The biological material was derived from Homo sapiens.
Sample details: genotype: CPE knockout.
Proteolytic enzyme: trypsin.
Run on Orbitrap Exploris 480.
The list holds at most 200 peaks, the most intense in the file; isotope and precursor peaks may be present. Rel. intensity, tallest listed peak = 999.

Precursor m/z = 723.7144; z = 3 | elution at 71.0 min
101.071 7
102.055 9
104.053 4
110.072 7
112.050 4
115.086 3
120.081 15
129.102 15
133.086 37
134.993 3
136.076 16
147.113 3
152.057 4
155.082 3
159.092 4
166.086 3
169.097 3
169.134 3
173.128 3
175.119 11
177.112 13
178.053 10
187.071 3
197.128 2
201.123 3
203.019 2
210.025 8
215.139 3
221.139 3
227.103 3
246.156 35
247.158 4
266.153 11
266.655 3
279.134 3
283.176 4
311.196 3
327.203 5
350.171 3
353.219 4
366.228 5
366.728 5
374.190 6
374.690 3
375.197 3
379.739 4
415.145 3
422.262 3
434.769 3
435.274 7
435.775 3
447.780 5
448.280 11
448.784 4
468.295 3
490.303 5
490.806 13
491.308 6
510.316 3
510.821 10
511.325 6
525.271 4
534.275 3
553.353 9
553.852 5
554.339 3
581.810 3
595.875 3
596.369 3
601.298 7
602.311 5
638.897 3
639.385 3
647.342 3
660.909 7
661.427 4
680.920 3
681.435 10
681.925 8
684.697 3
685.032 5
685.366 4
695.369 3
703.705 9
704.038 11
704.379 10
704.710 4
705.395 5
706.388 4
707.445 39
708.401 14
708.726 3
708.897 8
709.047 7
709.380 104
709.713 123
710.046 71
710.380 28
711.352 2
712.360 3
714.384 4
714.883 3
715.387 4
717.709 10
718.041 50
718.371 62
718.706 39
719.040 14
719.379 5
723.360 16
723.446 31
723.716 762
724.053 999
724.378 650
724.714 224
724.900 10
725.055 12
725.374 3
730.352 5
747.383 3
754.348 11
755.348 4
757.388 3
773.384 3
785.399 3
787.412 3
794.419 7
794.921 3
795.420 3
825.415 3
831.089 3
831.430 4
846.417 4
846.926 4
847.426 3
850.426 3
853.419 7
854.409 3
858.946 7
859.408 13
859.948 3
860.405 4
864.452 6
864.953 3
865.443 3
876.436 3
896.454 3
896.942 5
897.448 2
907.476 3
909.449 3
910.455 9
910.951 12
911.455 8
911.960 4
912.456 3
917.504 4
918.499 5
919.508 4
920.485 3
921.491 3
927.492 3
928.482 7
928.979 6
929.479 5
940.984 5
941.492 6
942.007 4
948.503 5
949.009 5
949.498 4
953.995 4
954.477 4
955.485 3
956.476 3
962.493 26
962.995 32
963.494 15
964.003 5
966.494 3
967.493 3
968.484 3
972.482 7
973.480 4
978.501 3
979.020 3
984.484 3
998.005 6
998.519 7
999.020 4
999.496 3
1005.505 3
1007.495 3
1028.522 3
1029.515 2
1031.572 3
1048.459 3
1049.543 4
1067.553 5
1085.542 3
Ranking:
1. [+43.0058]-GPVREGDVLTLLESEREAR, 75%
2. none of these, 25%
Precursor neutral mass: 2168.121 Da
Labelled peaks:
- 175.119: y1
- 246.156: y2
- 266.153: y4^2+
- 747.383: y6
- 374.190: y6^2+
- 602.311: y10^2+
- 708.401: y12^2+
- 794.419: y14^2+
- 858.946: y15^2+
- 754.348: b7
- 853.419: b8
- 966.494: b9
- 1067.553: b10
- 534.275: b10^2+
- 962.493: b17^2+
- 998.005: b18^2+
- 730.352: y6-NH3
- 972.482: y8-NH3
- 1085.542: y9-NH3
- 757.388: y13-NH3^2+
- 785.399: y14-H2O^2+
- 850.426: y15-NH3^2+
- 928.482: y16-NH3^2+
- 948.503: b9-H2O
- 1049.543: b10-H2O
- 525.271: b10-H2O^2+
- 581.810: b11-H2O^2+
- 953.995: b17-NH3^2+
- 717.709: precursor-H2O^3+
- 718.041: precursor-NH3^3+
- 723.716: precursor^3+
- 102.055: immonium E
- 247.158: y2 M+1
- 266.655: y4^2+ M+1
- 374.690: y6^2+ M+1
- 708.897: y12^2+ M+1
- 718.371: precursor-NH3^3+ M+1
- 718.706: precursor-NH3^3+ M+2
- 719.040: precursor-NH3^3+ M+3
- 724.053: precursor^3+ M+1
- 755.348: b7 M+1
- 794.921: y14^2+ M+1
- 795.420: y14^2+ M+2
- 928.979: y16-NH3^2+ M+1
- 929.479: y16-NH3^2+ M+2
- 949.498: b9-H2O M+1
- 962.995: b17^2+ M+1
- 963.494: b17^2+ M+2
- 964.003: b17^2+ M+3
- 967.493: b9 M+1
- 973.480: y8-NH3 M+1